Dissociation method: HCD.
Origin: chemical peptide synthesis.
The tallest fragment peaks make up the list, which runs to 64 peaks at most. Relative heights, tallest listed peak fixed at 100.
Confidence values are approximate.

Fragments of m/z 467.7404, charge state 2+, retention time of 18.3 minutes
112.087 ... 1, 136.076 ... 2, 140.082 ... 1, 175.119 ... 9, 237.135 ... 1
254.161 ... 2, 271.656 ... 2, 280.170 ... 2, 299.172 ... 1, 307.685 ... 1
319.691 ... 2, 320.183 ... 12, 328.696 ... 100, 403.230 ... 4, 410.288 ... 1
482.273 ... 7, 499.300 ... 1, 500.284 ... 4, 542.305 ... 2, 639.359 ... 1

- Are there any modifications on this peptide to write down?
  No, none.

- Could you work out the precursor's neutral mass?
  Applying (m/z − 1.00728) × 2 yields 933.466 Da.

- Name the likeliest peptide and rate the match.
  YDPRLDR
Probability: 95%

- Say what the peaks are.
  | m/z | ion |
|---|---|
| 175.119 | y1 |
| 403.230 | y3 |
| 280.170 | y4^2 |
| 328.696 | y5^2 |
| 542.305 | y4-17 |
| 271.656 | y4-17^2 |
| 639.359 | y5-17 |
| 319.691 | y5-18^2 |
| 320.183 | y5-17^2 |
| 254.161 | internal PR |
| 482.273 | internal DPRL |
| 112.087 | immonium R-17 |
| 136.076 | immonium Y |

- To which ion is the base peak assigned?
  You are looking at y5^2 at m/z 328.696, which corresponds to the last 5 residues (PRLDR), charge 2+.

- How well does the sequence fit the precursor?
  Using the theoretical m/z of 467.7407, one obtains an error of -0.6 ppm.

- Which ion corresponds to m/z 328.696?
  The ion y5^2 gives the peak at m/z 328.696; it corresponds to the last 5 residues (PRLDR), charge 2+.